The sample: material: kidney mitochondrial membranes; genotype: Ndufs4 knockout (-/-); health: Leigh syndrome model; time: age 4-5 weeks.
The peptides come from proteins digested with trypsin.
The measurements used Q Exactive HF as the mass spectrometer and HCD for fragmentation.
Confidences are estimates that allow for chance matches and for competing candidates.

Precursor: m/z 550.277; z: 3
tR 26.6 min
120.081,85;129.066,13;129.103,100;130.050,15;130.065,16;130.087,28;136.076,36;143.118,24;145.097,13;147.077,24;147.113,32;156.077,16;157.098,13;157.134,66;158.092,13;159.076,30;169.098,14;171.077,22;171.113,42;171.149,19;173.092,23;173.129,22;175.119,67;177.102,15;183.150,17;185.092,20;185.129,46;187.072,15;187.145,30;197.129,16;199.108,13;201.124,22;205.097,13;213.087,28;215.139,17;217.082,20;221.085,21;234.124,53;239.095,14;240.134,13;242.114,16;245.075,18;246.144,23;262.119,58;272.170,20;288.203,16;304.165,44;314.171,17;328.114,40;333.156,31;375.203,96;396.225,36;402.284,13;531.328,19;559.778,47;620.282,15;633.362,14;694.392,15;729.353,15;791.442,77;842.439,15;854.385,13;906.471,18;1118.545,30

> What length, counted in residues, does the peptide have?
15 residues.

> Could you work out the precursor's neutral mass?
1647.809 Da, the result of (m/z minus 1.00728) times 3.

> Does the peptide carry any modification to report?
No modifications to list.

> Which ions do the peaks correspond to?
175.12 = y1; 402.28 = y3; 531.33 = y4; 694.39 = y5; 791.44 = y6; 396.23 = y6^2; 906.47 = y7; 1118.55 = y9; 559.78 = y9^2; 171.11 = b2; 158.09 = y1-NH3; 240.13 = b3-H2O; 143.12 = a2; 328.11 = internal PDD; 136.08 = immonium Y

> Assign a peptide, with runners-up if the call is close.
LGSTATPDDPYEVKR (prob. 99%)

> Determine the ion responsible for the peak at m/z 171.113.
The peak at m/z 171.113 belongs to b2, i.e. the first 2 residues (LG), charge 1+.